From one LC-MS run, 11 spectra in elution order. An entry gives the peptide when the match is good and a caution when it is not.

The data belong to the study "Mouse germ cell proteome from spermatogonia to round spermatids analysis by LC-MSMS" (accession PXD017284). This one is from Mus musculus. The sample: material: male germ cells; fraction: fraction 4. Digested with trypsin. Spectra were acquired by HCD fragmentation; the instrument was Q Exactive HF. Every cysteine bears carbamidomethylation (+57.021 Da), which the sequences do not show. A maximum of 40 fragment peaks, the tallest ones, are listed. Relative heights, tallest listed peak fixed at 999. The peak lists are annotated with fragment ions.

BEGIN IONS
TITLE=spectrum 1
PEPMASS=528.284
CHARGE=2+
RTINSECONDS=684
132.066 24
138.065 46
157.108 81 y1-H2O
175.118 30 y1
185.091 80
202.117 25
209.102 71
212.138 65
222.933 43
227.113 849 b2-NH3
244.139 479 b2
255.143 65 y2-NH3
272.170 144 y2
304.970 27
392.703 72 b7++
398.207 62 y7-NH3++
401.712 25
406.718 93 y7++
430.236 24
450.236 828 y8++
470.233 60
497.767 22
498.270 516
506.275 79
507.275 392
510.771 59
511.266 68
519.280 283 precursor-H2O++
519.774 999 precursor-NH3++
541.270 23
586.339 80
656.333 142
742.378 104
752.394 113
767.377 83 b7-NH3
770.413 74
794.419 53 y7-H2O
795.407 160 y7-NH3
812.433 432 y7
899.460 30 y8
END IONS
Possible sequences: {"RSTGPRQ(+0.98)PR": "50%", "SRPETGRPR": "20%"}
More than one sequence is compatible with the scan.

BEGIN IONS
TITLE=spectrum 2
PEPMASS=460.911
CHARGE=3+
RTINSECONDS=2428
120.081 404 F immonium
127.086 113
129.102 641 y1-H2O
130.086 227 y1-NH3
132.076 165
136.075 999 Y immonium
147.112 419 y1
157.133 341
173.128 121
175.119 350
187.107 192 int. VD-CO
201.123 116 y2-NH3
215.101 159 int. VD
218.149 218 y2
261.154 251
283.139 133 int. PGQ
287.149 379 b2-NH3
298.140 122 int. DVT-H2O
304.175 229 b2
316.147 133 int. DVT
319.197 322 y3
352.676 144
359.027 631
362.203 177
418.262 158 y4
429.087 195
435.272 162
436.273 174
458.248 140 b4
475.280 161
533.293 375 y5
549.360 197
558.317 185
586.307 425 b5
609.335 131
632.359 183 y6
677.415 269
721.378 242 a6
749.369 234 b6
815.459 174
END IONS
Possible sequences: {"FRPGQYVDVTAK": "99%"}
Protein: Large ribosomal subunit protein uL3m (Mrpl3, Q99N95)

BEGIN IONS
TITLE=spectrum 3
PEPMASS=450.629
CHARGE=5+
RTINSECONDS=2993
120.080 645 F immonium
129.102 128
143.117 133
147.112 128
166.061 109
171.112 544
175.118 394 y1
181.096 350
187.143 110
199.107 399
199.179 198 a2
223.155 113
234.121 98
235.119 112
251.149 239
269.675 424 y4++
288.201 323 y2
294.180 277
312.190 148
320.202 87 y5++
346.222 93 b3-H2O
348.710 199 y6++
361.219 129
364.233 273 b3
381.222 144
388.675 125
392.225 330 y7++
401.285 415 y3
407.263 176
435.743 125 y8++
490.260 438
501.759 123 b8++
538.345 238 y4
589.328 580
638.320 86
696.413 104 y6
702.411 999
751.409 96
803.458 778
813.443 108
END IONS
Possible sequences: {"LLHPFHEQFNDSSGTHILR with an M+1 precursor": "98%"}
Protein: Midasin (Mdn1, A2ANY6)

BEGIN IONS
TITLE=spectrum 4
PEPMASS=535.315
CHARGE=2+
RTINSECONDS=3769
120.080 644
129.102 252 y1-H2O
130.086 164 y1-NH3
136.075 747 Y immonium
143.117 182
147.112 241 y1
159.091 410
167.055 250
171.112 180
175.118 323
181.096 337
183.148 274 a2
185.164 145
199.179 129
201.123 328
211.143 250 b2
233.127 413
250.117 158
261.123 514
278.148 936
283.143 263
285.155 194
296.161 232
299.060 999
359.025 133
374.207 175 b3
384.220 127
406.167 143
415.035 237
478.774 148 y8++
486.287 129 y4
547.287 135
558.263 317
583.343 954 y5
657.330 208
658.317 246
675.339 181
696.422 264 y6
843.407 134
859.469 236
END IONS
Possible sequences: {"IPYLPPLEK": "99%"}
Protein: U1 small nuclear ribonucleoprotein 70 kDa (Snrnp70, Q62376)

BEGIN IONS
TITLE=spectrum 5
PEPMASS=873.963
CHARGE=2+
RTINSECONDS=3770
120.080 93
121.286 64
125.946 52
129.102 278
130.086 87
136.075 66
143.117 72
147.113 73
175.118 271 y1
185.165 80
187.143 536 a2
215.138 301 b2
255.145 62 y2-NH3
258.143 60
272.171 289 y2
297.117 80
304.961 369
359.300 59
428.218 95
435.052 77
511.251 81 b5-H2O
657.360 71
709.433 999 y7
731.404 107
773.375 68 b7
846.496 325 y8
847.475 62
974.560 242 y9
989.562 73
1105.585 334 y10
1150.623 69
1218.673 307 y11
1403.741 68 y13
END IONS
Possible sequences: {"TLEGQLMQHPGLGIPR": "99%"}
Protein: Unconventional myosin-XVIIIa (Myo18a, Q9JMH9)

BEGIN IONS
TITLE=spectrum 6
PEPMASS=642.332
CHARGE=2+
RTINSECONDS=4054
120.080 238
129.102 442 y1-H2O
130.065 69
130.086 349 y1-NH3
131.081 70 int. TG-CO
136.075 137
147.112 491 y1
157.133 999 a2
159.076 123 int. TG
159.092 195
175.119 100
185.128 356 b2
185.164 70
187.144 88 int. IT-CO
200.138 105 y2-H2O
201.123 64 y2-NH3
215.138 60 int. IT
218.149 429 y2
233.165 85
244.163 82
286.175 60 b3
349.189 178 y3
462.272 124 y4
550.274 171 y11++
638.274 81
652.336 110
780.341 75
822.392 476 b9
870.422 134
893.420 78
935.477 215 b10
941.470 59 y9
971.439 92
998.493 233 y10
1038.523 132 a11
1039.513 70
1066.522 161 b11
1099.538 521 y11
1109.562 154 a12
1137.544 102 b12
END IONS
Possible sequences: {"AITGASLADIMAK with a sodium ion in place of a proton (+21.982 Da) (unlocalised)": "90%"}
Protein: Large ribosomal subunit protein eL24 (Rpl24, Q8BP67)

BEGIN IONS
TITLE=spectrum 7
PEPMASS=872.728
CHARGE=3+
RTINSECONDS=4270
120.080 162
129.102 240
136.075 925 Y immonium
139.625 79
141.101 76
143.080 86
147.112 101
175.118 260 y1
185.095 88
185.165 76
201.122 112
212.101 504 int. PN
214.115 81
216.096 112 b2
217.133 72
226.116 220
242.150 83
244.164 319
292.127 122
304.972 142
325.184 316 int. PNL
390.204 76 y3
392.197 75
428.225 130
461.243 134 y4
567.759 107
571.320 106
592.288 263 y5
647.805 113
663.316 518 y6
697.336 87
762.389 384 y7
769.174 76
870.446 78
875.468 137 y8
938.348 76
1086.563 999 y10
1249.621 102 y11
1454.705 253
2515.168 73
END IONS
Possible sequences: {"TNSAENNTASSSMAYPNLVAMASQR with an M+1 precursor": "90%"}
Protein: Immunoglobulin-binding protein 1 (Igbp1, Q61249)

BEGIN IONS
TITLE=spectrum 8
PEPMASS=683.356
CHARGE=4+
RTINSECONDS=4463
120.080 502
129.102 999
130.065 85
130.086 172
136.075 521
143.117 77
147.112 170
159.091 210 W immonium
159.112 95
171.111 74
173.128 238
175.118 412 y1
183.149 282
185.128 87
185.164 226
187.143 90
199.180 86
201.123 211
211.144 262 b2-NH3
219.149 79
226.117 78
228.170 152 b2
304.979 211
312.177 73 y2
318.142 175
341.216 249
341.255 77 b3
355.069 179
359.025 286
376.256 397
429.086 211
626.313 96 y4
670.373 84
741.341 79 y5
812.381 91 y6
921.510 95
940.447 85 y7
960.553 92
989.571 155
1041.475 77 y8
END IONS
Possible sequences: {"VKIPLDHGTLLIMEGATQADWQHR with an M+1 precursor": "90%"}
Protein: Alpha-ketoglutarate-dependent dioxygenase alkB homolog 3 (Alkbh3, Q8K1E6)

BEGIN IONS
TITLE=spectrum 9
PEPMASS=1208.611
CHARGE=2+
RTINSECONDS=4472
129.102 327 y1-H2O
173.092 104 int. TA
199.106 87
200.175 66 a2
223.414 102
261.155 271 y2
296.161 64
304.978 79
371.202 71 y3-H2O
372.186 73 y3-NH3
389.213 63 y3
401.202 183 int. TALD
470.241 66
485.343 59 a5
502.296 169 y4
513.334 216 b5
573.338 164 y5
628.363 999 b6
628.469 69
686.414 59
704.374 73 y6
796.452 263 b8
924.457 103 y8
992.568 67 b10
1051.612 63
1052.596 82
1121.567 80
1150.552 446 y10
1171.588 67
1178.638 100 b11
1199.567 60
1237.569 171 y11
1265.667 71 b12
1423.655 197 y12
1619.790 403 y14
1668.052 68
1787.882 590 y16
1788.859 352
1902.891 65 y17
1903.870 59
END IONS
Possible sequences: {"KVTALDPAPVWSPEGYMALQNK with an M+1 precursor": "99%"}
Protein: Protein PRRC2B (Prrc2b, Q7TPM1)

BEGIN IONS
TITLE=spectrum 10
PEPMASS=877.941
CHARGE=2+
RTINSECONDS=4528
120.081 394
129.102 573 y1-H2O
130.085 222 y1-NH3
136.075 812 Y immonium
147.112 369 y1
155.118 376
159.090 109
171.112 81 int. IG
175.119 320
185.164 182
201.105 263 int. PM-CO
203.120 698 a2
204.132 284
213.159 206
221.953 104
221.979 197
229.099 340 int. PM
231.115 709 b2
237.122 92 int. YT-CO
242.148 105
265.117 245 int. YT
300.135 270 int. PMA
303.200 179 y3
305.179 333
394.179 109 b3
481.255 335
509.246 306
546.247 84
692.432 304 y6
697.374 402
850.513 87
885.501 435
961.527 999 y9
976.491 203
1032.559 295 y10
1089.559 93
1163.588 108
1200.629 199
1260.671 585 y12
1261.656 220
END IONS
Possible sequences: {"VMYTPMAPGN(+0.98)YLIGVK": "95%"}
Protein: Filamin-B (Flnb, Q80X90)

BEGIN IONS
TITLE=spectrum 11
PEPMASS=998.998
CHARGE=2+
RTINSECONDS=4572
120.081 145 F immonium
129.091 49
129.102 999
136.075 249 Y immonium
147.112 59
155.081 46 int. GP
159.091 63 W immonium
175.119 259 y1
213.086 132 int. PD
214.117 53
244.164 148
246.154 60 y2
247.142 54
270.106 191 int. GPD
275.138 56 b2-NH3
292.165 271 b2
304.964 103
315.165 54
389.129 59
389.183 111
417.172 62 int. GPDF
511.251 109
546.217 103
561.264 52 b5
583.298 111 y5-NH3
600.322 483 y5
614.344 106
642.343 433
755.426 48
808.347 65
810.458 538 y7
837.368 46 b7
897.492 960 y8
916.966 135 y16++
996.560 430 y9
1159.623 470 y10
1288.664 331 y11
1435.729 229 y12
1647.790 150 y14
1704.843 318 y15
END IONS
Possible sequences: {"YKGPDFEYVSPIPAWAR with an M+1 precursor": "99%"}
Protein: Pseudouridylate synthase RPUSD2 (Rpusd2, Q149F1)